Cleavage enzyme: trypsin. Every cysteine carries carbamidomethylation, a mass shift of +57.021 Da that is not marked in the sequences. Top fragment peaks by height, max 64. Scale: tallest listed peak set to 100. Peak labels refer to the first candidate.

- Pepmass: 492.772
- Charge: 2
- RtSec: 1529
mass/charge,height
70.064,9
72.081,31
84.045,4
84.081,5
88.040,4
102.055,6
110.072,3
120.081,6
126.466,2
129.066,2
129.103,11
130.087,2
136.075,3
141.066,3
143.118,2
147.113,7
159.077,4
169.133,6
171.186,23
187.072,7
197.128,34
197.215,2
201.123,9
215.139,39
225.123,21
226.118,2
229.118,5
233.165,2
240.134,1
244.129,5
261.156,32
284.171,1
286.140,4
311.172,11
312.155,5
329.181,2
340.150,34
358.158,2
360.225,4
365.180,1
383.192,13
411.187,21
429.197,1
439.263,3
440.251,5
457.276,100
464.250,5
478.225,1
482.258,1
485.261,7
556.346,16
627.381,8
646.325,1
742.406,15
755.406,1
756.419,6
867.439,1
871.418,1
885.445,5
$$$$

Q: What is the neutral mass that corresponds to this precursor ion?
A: Computed: 983.529 Da. Method: (m/z − 1.00728) × 2.

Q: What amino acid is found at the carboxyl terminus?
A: That is lysine (K).

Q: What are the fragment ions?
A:
y4+ 457.276
a2+ 215.139
int(VP) 197.128
b3-H2O+ 340.150
y2+ 261.156
V immonium 72.081
b4-H2O+ 411.187
b2-H2O+ 225.123
y5+ 556.346
y7+ 742.406
int(DAVP) 383.192
y1-H2O+ 129.103
int(PVN) 311.172
int(LD-CO) 201.123
P immonium 70.064
y6+ 627.381
int(DA) 187.072
y1+ 147.113
int(VP-CO) 169.133
a1+ 102.055
y4-NH3+ 440.251
y2-NH3+ 244.129
int(LD) 229.118
K-NH3 immonium 84.081
y3+ 360.225
E-H2O immonium 84.045
D immonium 88.040
int(DAV) 286.140
int(DA-CO) 159.077
y4-H2O+ 439.263
y1-NH3+ 130.087
b3+ 358.158
b4+ 429.197

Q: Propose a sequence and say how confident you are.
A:
1. ELDAVPVNK (confidence 0.99)